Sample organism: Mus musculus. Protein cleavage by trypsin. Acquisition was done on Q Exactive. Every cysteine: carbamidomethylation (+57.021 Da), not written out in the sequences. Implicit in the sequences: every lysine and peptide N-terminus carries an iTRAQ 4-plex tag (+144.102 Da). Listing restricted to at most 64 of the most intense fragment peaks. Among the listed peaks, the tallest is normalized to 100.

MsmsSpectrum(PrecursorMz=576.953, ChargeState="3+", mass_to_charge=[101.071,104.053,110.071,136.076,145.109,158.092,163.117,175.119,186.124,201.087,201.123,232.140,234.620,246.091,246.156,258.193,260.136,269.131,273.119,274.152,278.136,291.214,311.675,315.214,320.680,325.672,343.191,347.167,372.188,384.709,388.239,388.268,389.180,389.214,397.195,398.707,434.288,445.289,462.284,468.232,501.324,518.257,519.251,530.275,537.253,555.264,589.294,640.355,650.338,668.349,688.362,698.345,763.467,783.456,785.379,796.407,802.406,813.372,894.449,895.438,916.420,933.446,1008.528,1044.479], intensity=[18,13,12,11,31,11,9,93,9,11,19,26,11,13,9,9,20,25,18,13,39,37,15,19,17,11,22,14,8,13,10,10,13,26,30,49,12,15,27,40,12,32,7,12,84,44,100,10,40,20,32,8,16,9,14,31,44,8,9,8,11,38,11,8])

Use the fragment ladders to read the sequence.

Since the precursor at m/z 576.953 has charge 3+, its neutral mass is 1727.837 Da.

y ladder, read from the C-terminal end, beginning with water plus a proton (19.018):
y1 175.119: +156.101 = R
y3 389.214: +214.095 = a gap that fits D + V (order open)
y4 518.257: +129.043 = E
y5 589.294: +71.037 = A
y6 688.362: +99.068 = V
y7 802.406: +114.044 = N
y8 933.446: +131.040 = M
Last y ion to whole peptide (MH+): 795.40 = a gap, left open

b ladder, read from the N-terminal end, beginning with a proton (1.007):
b1 260.136: +259.129 = D with the terminal +144.10
b2 397.195: +137.059 = H
b3 468.232: +71.037 = A
b4 555.264: +87.032 = S
b5 668.349: +113.085 = L/I
b6 796.407: +128.058 = Q

From these steps alone: DHASLQMNVAE(214.095 Da)R. Read L as L or I.

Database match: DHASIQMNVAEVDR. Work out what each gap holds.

214.095 = VD (calculated 214.095)
Whole peptide: calculated 1727.838 Da, measured 1727.837.

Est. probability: 99%
Assignments:
101.07 immonium Q
104.05 immonium M
110.07 immonium H
145.11 intact tag
158.09 y1-NH3
175.12 y1
201.09 internal-AE
201.12 internal-SI
232.14 a1
234.62 b3^2
246.09 internal-MN
260.14 b1
269.13 b4-H2O^2
273.12 y2-NH3
278.14 b4^2
325.67 b5-H2O^2
372.19 y3-NH3
389.21 y3
397.20 b2
398.71 b6^2
468.23 b3
518.26 y4
537.25 b4-H2O
555.26 b4
589.29 y5
640.36 a5
650.34 b5-H2O
668.35 b5
688.36 y6
785.38 y7-NH3
796.41 b6
802.41 y7
916.42 y8-NH3
933.45 y8
1044.48 y9-NH3